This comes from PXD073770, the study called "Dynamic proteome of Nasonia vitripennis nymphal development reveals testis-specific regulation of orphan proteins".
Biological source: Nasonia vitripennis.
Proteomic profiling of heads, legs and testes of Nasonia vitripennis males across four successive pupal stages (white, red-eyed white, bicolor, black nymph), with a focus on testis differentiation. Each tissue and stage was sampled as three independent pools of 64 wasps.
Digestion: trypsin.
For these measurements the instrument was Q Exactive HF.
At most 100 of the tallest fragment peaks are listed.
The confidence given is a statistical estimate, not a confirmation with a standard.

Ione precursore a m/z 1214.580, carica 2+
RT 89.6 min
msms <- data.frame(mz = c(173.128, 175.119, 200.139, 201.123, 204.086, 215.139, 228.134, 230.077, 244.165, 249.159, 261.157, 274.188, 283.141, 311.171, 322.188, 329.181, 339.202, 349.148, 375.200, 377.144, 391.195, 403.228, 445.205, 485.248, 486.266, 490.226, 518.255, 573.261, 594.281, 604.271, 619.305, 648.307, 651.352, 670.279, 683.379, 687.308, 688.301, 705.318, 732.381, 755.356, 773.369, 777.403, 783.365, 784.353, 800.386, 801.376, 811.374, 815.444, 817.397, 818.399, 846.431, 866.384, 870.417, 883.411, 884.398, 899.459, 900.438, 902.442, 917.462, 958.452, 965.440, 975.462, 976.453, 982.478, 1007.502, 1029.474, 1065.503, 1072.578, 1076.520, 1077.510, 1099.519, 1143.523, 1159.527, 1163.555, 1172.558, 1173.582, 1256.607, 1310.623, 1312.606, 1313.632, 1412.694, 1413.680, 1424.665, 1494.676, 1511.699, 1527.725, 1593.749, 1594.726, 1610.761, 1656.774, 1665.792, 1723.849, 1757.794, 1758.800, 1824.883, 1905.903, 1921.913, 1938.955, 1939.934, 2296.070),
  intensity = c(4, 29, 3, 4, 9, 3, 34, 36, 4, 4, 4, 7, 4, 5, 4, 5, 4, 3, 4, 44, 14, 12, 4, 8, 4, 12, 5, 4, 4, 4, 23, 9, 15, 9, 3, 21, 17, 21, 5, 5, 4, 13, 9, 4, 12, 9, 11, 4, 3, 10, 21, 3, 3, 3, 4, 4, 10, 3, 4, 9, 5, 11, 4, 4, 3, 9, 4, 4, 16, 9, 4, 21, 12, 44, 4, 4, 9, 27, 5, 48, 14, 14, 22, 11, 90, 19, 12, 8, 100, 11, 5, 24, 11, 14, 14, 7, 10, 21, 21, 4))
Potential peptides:
* DNFINTIVSNFSTENITDEVR 99%
PTMs: none
Chemical formula: C104H162N28O39
Calculated monoisotopic mass: 2427.1554 Da
Bond coverage: 19 of 20
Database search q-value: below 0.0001
Observed mass: 2427.145 Da
Peak annotations:
| m/z | ion |
|---|---|
| 175.12 | y1+ |
| 274.19 | y2+ |
| 403.23 | y3+ |
| 518.26 | y4+ |
| 619.31 | y5+ |
| 732.38 | y6+ |
| 846.43 | y7+ |
| 975.46 | y8+ |
| 1076.52 | y9+ |
| 1163.56 | y10+ |
| 1310.62 | y11+ |
| 1424.67 | y12+ |
| 1511.70 | y13+ |
| 1610.76 | y14+ |
| 1723.85 | y15+ |
| 1824.88 | y16+ |
| 1938.96 | y17+ |
| 230.08 | b2+ |
| 377.14 | b3+ |
| 490.23 | b4+ |
| 604.27 | b5+ |
| 705.32 | b6+ |
| 818.40 | b7+ |
| 917.46 | b8+ |
| 958.45 | y8-NH3+ |
| 1494.68 | y13-NH3+ |
| 1593.75 | y14-NH3+ |
| 1921.91 | y17-NH3+ |
| 2296.07 | y20-NH3+ |
| 687.31 | b6-H2O+ |
| 688.30 | b6-NH3+ |
| 800.39 | b7-H2O+ |
| 801.38 | b7-NH3+ |
| 899.46 | b8-H2O+ |
| 900.44 | b8-NH3+ |
| 349.15 | a3+ |
| 200.14 | internal IN-CO |
| 215.14 | internal TI |
| 228.13 | internal IN |
| 261.16 | internal FI |
| 311.17 | internal INT-H2O |
| 329.18 | internal INT |
| 375.20 | internal NFI |